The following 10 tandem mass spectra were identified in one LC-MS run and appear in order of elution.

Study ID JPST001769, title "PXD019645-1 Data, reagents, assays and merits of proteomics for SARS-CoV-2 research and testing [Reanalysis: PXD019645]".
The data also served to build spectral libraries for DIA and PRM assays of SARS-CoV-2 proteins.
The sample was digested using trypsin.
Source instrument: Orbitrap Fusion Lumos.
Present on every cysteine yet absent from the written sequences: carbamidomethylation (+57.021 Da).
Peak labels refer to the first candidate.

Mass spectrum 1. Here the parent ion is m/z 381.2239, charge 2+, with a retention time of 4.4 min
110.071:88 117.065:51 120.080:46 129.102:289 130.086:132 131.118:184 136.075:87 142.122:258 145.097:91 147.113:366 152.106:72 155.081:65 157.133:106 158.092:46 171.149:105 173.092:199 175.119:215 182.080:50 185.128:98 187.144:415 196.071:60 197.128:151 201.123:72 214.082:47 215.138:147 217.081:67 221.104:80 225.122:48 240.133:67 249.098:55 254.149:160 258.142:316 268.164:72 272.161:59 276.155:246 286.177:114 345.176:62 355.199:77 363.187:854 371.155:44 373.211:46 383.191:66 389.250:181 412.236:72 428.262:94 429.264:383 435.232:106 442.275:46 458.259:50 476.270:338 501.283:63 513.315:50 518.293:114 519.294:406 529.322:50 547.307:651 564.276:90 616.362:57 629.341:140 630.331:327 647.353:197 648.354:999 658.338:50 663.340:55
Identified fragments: 129.10 = y1-H2O+, 130.09 = y1-NH3+, 145.10 = internal TA-CO, 147.11 = y1+, 155.08 = internal TA-H2O, 157.13 = internal AL-CO, 173.09 = internal TA, 185.13 = internal AL, 187.14 = a2+, 197.13 = b2-H2O+, 201.12 = internal LS, 215.14 = b2+, 217.08 = internal SE, 254.15 = internal ALS-H2O, 258.14 = y2-H2O+, 268.16 = b3-H2O+, 272.16 = internal ALS, 276.16 = y2+, 286.18 = b3+, 345.18 = y3-H2O+, 363.19 = y3+, 458.26 = y4-H2O+, 476.27 = y4+, 547.31 = y5+, 648.35 = y6+
Rank 1: ITALSEK
Confidence: 99%

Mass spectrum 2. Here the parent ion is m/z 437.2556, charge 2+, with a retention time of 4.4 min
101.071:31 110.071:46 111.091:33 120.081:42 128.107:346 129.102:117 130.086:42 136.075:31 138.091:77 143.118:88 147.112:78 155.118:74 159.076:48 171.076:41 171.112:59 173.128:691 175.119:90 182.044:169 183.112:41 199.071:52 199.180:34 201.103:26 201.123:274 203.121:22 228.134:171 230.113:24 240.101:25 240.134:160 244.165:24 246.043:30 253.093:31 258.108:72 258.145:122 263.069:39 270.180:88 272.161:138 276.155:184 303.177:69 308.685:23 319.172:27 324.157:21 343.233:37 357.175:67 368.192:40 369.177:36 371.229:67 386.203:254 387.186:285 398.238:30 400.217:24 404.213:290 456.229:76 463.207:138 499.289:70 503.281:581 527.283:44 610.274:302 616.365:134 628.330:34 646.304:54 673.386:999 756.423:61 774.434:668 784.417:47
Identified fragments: 101.07 = imm(Q), 129.10 = y1-H2O+, 130.09 = y1-NH3+, 143.12 = internal GI-CO, 147.11 = y1+, 159.08 = internal TG, 171.11 = internal GI, 173.13 = a2+, 183.11 = b2-H2O+, 201.12 = b2+, 228.13 = internal VQ, 230.11 = internal QE-CO, 240.13 = b3-H2O+, 258.11 = internal QE, 258.15 = b3+, 270.18 = internal GIV, 272.16 = internal TGI, 276.16 = y2+, 308.69 = y5++, 343.23 = a4+, 357.18 = internal VQE, 371.23 = b4+, 386.20 = y3-H2O+, 387.19 = y3-NH3+, 398.24 = internal GIVQ, 404.21 = y3+, 503.28 = y4+, 616.37 = y5+, 673.39 = y6+, 756.42 = y7-H2O+, 774.43 = y7+
Rank 1: VTGIVQEK
Confidence: 99%

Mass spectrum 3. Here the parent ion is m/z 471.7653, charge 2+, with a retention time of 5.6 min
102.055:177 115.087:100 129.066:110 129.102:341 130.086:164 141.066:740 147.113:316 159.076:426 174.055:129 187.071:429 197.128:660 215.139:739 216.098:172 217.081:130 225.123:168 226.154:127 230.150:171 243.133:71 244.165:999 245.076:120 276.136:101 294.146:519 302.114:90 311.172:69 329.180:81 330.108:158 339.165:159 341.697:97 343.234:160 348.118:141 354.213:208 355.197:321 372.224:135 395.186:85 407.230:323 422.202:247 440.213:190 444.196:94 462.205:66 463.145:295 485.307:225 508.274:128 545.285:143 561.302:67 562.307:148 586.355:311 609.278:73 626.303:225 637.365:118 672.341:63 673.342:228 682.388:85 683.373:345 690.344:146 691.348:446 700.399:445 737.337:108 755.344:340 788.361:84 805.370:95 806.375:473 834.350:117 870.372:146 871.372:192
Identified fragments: 102.06 = a1+, 129.10 = y1-H2O+, 130.09 = y1-NH3+, 147.11 = y1+, 215.14 = a2+, 225.12 = b2-H2O+, 226.15 = y2-H2O+, 243.13 = b2+, 244.17 = y2+, 329.18 = a3+, 339.17 = b3-H2O+, 341.70 = y6-H2O++, 354.21 = y3-H2O+, 355.20 = y3-NH3+, 372.22 = y3+, 440.21 = b4-H2O+, 485.31 = y4+, 586.36 = y5+, 682.39 = y6-H2O+, 683.37 = y6-NH3+, 700.40 = y6+
Rank 1: ELNTLQPK
Confidence: 99%

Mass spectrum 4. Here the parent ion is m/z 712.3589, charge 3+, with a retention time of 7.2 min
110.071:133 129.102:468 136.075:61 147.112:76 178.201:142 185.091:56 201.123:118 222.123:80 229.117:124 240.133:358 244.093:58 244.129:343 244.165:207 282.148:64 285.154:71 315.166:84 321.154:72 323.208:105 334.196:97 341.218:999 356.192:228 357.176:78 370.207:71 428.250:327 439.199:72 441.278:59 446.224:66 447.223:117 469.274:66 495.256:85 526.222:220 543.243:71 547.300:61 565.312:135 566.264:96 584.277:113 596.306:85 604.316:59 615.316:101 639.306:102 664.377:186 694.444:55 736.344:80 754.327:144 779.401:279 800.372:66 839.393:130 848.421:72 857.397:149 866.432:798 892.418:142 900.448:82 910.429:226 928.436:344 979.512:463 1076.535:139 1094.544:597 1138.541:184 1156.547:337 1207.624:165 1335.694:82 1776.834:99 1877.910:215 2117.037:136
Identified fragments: 110.07 = imm(H), 129.10 = y1-H2O+, 147.11 = y1+, 185.09 = internal SP, 201.12 = internal LS, 229.12 = internal LD, 240.13 = b2-H2O+, 244.09 = internal GEG, 244.17 = y2+, 315.17 = b3+, 323.21 = y3-H2O+, 341.22 = y3+, 357.18 = internal GPTT, 428.25 = y4+, 495.26 = b5-H2O+, 543.24 = internal PTTGEG, 547.30 = y5-H2O+, 565.31 = y5+, 596.31 = b6-H2O+, 604.32 = y11++, 664.38 = y6+, 736.34 = b15++, 779.40 = y7+, 800.37 = b8+, 839.39 = b9-H2O+, 848.42 = y8-H2O+, 857.40 = b9+, 866.43 = y8+, 910.43 = b10-H2O+, 928.44 = b10+, 979.51 = y9+, 1076.54 = y10-H2O+, 1094.54 = y10+, 1138.54 = b12-H2O+, 1156.55 = b12+, 1207.62 = y11+, 1335.69 = y13+, 1776.83 = b18-H2O+, 1877.91 = y19+
Rank 1: EKGPTTGEGALDLSDVHSPPK
Confidence: 99%

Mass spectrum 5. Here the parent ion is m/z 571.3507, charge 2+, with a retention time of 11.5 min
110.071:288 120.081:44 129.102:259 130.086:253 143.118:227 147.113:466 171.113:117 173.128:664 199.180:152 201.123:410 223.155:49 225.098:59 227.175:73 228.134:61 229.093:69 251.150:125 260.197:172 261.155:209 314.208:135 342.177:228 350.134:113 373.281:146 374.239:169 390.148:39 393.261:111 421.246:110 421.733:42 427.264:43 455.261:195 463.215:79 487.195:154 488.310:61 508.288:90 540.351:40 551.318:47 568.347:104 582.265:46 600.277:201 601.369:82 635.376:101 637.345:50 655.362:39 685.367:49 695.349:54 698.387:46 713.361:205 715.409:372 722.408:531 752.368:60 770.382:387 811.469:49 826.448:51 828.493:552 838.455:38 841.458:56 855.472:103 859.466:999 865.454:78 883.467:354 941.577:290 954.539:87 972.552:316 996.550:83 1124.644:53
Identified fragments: 129.10 = y1-H2O+, 130.09 = y1-NH3+, 147.11 = y1+, 173.13 = a2+, 201.12 = b2+, 261.16 = y2+, 314.21 = b3+, 342.18 = internal LNN, 374.24 = y3+, 455.26 = internal ILNN, 601.37 = y5+, 698.39 = y6-NH3+, 715.41 = y6+, 811.47 = y7-NH3+, 828.49 = y7+, 941.58 = y8+
Rank 1: SLILNNIINK
Confidence: 99%

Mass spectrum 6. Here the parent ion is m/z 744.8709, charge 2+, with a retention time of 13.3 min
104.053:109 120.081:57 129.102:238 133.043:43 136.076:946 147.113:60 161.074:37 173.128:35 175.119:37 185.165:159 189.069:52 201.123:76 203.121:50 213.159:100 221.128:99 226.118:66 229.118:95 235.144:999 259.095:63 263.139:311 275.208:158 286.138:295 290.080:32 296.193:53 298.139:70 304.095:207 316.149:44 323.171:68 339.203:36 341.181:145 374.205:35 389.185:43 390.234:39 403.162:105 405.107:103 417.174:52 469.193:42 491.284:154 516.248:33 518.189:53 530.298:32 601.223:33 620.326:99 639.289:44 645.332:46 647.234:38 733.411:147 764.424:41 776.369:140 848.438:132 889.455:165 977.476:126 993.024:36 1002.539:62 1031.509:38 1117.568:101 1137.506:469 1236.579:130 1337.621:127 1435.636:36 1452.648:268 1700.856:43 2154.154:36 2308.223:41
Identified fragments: 104.05 = imm(M), 175.12 = y1+, 259.10 = b2+, 469.19 = b4-H2O+, 645.33 = y5+, 776.37 = y6+, 889.46 = y7+, 1002.54 = y8+, 1117.57 = y9+
Rank 1: EEIDILMNNIER
Confidence: 90%
Likely also present: YVLDGMVDTVCEDLETDKK/3 at m/z 744.01, with 147.11 = y1+, 263.14 = b2+, 275.21 = y2+, 390.23 = y3+, 491.28 = y4+, 620.33 = y5+, 733.41 = y6+, 848.44 = y7+, 977.48 = y8+, 1137.51 = y9+, 1236.58 = y10+, 1337.62 = y11+, 1452.65 = y12+

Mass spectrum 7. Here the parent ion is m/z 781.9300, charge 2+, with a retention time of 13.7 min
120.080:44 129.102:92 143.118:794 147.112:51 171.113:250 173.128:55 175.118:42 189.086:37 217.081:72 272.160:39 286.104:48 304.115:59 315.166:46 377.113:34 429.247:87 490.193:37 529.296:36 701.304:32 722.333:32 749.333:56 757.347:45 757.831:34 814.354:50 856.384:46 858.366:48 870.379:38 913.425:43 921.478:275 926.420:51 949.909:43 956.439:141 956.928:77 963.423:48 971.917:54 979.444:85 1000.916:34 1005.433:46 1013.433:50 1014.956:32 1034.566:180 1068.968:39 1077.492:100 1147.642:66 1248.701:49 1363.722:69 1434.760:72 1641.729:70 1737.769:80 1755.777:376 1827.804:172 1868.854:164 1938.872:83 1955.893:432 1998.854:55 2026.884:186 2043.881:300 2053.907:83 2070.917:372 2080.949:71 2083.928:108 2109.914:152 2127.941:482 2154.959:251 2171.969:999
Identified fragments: 120.08 = imm(F), 175.12 = y1+, 315.17 = b3+, 529.30 = b5+, 921.48 = y8+, 1034.57 = y9+, 1147.64 = y10+, 1248.70 = y11+, 1363.72 = y12+, 1434.76 = y13+
Rank 1: KADTLIGEIFNSVR
Confidence: 90%

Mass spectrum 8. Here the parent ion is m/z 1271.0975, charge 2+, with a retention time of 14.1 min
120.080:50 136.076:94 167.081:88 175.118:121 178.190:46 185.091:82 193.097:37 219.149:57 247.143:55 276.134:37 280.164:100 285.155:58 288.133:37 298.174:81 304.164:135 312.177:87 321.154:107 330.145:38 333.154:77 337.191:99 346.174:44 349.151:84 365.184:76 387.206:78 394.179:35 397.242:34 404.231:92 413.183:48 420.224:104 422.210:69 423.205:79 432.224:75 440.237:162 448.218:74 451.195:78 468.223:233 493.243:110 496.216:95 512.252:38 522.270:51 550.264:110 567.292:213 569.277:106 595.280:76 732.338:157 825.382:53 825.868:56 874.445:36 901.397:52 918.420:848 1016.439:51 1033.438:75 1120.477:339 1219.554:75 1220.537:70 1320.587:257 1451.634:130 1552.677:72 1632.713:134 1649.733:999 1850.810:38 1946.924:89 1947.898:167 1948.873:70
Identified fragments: 120.08 = imm(F), 136.08 = imm(Y), 167.08 = internal PS-H2O, 175.12 = y1+, 185.09 = internal PS, 219.15 = a2+, 247.14 = b2+, 276.13 = internal FGA, 280.16 = internal PSL-H2O, 298.17 = internal PSL, 304.16 = b3+, 312.18 = y2+, 330.15 = internal PTM, 333.15 = internal FGAG, 349.15 = internal GAGY, 404.23 = a5+, 423.21 = y3-NH3+, 432.22 = b5+, 440.24 = y3+, 567.29 = a6+, 569.28 = y4+, 595.28 = b6+, 732.34 = y5+, 874.45 = b9-H2O+, 901.40 = y6-NH3+, 918.42 = y6+, 1033.44 = y7+, 1120.48 = y8+, 1219.55 = y9+, 1320.59 = y10+, 1451.63 = y11+, 1552.68 = y12+, 1632.71 = y13-NH3+, 1649.73 = y13+, 1946.92 = y16+
Rank 1: VFGAGYPSLPTMTVSDWYEQHR
Confidence: 99%

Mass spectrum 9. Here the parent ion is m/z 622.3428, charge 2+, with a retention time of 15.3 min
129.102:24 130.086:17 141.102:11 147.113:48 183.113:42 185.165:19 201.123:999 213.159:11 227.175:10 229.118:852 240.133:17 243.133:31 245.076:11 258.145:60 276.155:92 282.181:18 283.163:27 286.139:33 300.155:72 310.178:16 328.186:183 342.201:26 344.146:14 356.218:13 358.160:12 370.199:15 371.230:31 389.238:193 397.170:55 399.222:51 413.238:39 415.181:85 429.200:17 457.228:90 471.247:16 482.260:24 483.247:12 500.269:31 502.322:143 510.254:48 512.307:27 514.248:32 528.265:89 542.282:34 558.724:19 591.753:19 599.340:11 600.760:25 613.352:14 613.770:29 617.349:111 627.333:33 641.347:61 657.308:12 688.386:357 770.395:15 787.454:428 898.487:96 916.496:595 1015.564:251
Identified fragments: 129.10 = y1-H2O+, 130.09 = y1-NH3+, 147.11 = y1+, 185.17 = internal LV-CO, 201.12 = a2+, 213.16 = internal LV, 227.18 = internal IL, 229.12 = b2+, 243.13 = internal LE, 258.15 = y2-H2O+, 276.16 = y2+, 286.14 = internal VAD, 300.16 = internal EVA, 310.18 = b3-H2O+, 328.19 = b3+, 342.20 = internal LVE, 356.22 = internal ILE, 371.23 = y3-H2O+, 389.24 = y3+, 399.22 = internal VEVA, 413.24 = internal ADIL, 415.18 = internal EVAD, 457.23 = b4+, 471.25 = internal DILE, 502.32 = y4+, 599.34 = y5-H2O+, 617.35 = y5+, 627.33 = b6+, 688.39 = y6+, 787.45 = y7+, 898.49 = y8-H2O+, 916.50 = y8+, 1015.56 = y9+
Rank 1: DLVEVADILEK
Confidence: 99%

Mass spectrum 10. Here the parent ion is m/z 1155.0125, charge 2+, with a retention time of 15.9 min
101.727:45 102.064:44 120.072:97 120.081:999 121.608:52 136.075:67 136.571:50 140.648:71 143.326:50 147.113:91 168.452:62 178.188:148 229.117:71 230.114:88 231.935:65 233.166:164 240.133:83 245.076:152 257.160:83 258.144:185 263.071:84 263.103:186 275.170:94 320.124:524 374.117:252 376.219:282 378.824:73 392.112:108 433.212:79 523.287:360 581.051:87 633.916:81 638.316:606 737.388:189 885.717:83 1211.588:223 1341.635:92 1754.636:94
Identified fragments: 120.08 = imm(F), 136.08 = imm(Y), 147.11 = y1+, 229.12 = internal ID, 230.11 = internal TQ, 245.08 = internal DE, 257.16 = y2-H2O+, 258.14 = y2-NH3+, 263.07 = internal DM(ox), 263.10 = internal DF, 275.17 = y2+, 320.12 = b3+, 374.12 = internal DEE, 376.22 = y3+, 392.11 = internal EDM(ox), 433.21 = b4+, 523.29 = y4+, 638.32 = y5+, 737.39 = y6+, 1211.59 = y10-CH4SO+
Rank 1: GDFIDEEVEDM(ox)YLVDFTQK
Confidence: 90%